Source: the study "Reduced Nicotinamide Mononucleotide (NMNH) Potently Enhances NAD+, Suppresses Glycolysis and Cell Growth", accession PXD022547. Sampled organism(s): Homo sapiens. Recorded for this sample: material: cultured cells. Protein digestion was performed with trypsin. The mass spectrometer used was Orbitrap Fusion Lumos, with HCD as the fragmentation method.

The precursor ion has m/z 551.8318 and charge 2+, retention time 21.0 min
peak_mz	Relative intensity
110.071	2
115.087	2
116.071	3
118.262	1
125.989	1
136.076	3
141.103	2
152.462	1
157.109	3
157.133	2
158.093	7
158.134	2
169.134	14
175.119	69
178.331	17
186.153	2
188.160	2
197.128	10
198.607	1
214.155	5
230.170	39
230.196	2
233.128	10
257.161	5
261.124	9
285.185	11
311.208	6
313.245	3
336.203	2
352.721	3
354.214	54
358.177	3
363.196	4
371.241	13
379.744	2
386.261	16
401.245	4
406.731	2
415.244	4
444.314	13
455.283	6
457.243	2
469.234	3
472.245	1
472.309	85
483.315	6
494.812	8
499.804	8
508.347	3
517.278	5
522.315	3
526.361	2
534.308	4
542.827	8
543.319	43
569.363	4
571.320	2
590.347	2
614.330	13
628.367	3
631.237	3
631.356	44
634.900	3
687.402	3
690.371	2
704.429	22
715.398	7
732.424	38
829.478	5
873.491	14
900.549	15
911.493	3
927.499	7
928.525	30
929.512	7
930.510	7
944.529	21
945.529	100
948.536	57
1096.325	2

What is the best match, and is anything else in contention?
1) NK(tmt)PYPVR - confident

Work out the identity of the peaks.
| m/z | ion |
|---|---|
| 175.119 | y1 |
| 371.241 | y3 |
| 534.308 | y4 |
| 631.356 | y5 |
| 494.812 | y6^2+ |
| 472.309 | b2 |
| 569.363 | b3 |
| 732.424 | b4 |
| 829.478 | b5 |
| 415.244 | b5^2+ |
| 157.109 | y1-H2O |
| 158.093 | y1-NH3 |
| 257.161 | y2-NH3 |
| 354.214 | y3-NH3 |
| 517.278 | y4-NH3 |
| 614.330 | y5-NH3 |
| 455.283 | b2-NH3 |
| 715.398 | b4-NH3 |
| 406.731 | b5-NH3^2+ |
| 444.314 | a2 |
| 704.429 | a4 |
| 542.827 | parent-H2O^2+ |
| 543.319 | parent-NH3^2+ |
| 169.134 | internal PV-CO |
| 197.128 | internal PV |
| 233.128 | internal PY-CO |
| 261.124 | internal PY |
| 358.177 | internal PYP |
| 457.243 | internal PYPV |
| 136.076 | immonium Y |
| 230.170 | tag ion |

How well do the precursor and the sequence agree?
Taking 551.8322 as the calculated m/z, the error equals -0.7 ppm.